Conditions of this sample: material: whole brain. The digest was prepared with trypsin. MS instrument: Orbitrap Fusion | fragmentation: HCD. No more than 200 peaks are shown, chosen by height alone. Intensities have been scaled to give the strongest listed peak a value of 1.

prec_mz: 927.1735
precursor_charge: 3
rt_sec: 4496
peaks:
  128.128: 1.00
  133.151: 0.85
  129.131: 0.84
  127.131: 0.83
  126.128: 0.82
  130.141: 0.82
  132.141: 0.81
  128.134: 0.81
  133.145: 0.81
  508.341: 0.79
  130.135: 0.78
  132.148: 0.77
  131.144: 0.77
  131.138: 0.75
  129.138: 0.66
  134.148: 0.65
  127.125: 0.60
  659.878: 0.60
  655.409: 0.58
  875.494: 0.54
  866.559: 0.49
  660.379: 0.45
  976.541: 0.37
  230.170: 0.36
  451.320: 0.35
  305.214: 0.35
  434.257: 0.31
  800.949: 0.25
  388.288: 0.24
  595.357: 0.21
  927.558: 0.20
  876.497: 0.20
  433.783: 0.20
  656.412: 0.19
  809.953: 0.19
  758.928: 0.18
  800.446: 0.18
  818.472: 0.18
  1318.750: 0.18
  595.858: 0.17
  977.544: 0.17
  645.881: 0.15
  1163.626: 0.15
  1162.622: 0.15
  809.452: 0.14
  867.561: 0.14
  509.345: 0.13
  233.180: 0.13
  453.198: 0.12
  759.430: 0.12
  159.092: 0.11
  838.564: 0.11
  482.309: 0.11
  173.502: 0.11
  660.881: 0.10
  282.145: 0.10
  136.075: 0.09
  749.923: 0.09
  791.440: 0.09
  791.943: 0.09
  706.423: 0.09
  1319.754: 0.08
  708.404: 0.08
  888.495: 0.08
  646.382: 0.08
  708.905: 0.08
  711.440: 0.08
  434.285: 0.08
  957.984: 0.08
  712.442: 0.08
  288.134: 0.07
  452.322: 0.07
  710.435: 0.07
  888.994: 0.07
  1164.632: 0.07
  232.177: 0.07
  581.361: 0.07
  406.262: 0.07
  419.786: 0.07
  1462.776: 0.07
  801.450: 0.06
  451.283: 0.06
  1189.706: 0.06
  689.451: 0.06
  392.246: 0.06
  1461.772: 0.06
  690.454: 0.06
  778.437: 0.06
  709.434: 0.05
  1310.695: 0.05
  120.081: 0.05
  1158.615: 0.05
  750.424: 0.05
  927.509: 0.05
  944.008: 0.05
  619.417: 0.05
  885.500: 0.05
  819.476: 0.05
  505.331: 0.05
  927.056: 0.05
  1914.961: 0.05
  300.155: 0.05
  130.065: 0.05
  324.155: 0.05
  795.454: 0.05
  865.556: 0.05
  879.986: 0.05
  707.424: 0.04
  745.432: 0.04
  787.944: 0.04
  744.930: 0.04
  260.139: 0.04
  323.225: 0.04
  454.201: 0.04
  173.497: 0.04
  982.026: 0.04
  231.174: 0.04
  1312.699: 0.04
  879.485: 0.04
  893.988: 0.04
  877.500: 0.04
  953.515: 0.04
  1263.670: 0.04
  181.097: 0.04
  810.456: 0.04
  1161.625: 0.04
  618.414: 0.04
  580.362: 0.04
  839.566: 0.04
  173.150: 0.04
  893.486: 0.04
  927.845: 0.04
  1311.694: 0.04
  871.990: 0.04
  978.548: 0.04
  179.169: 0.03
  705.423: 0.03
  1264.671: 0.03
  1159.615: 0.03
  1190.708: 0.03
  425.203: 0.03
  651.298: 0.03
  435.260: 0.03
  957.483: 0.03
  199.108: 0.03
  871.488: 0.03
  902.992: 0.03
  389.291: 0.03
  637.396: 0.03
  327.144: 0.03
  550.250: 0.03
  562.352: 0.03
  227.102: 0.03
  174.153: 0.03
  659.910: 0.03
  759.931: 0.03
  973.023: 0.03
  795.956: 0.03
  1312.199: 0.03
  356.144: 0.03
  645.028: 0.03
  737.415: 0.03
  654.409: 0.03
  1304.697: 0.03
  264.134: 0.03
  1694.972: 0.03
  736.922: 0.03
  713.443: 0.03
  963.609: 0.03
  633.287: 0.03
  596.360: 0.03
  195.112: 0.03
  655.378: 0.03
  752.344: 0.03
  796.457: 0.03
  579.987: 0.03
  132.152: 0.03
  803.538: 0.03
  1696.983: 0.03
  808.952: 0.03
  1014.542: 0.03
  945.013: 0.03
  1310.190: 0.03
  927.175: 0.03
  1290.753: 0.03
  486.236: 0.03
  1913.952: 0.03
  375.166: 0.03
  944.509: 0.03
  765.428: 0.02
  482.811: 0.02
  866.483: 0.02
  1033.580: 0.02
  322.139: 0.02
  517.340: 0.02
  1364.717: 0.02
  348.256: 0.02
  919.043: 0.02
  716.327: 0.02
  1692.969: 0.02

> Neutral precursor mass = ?
Using (m/z − 1.00728) × 3, the mass is 2778.499 Da.

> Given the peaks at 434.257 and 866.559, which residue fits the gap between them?
Peak-to-peak difference 432.302; matches lysine (K) with a TMTpro tag, residue mass 432.302.

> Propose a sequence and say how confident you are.
[+304.2071]-EK[+304.2071]PPEEPTTWTGYFGK[+304.2071] (prob. 0.99)

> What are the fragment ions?
  128.128 tag reporter
  133.151 tag reporter
  129.131 tag reporter
  127.131 tag reporter
  126.128 tag reporter
  130.141 tag reporter
  132.141 tag reporter
  128.134 tag reporter
  133.145 tag reporter
  508.341 y2
  130.135 tag reporter
  132.148 tag reporter
  131.144 tag reporter
  131.138 tag reporter
  129.138 tag reporter
  134.148 tag reporter
  127.125 tag reporter
  659.878 b6^2
  655.409 y3
  875.494 y5
  866.559 b2
  660.379 b6^2 iso1
  976.541 y6
  451.320 y1
  305.214 whole tag
  434.257 b1
  800.949 b9-18^2 iso1
  595.357 b5^2
  876.497 y5 iso1
  433.783 b2^2
  656.412 y3 iso1
  809.953 b9^2 iso1
  758.928 b8^2
  800.446 b9-18^2
  818.472 y4
  1318.750 b6
  595.858 b5^2 iso1
  977.544 y6 iso1
  1163.626 y7 iso1
  1162.622 y7
  809.452 b9^2
  867.561 b2 iso1
  509.345 y2 iso1
  453.198 internal PPEE
  759.430 b8^2 iso1
  159.092 immonium W
  838.564 a2
  482.309 b3^2
  660.881 b6^2 iso2
  282.145 internal PTT-18
  136.075 immonium Y
  749.923 b8-18^2
  1319.754 b6 iso1
  708.404 b7^2
  708.905 b7^2 iso1
  434.285 b2^2 iso1
  288.134 internal TW
  452.322 y1 iso1
  1164.632 y7 iso2
  406.262 a1
  1462.776 y10 iso1
  801.450 b9-18^2 iso2
  1189.706 b5
  1461.772 y10
  120.081 immonium F
  750.424 b8-18^2 iso1
  927.509 parent^3 iso1
  944.008 b11-18^2
  819.476 y4 iso1
  1914.961 y14 iso1
  300.155 internal PTT
  324.155 internal PPE
  260.139 internal TW-28
  454.201 internal PPEE iso1
  893.988 b10-18^2 iso1
  877.500 y5 iso2
  1263.670 y8
  181.097 internal PT-18
  810.456 b9^2 iso2
  839.566 a2 iso1
  893.486 b10-18^2
  927.845 parent^3 iso2
  978.548 y6 iso2
  1264.671 y8 iso1
  1190.708 b5 iso1
  651.298 internal PPEEPT
  435.260 b1 iso1
  957.483 y14^2
  199.108 internal PT
  637.396 y3-18
  550.250 internal PPEEP
  227.102 internal PE
  759.931 b8^2 iso2
  356.144 internal PEE
  963.609 b3
  596.360 b5^2 iso2
  195.112 internal PP
  132.152 tag reporter
  945.013 b11-18^2 iso2
  927.175 parent^3
  1290.753 a6
  486.236 internal PTTW
  1913.952 y14
  944.509 b11-18^2 iso1
  482.811 b3^2 iso1
  322.139 internal TGY
  1364.717 y9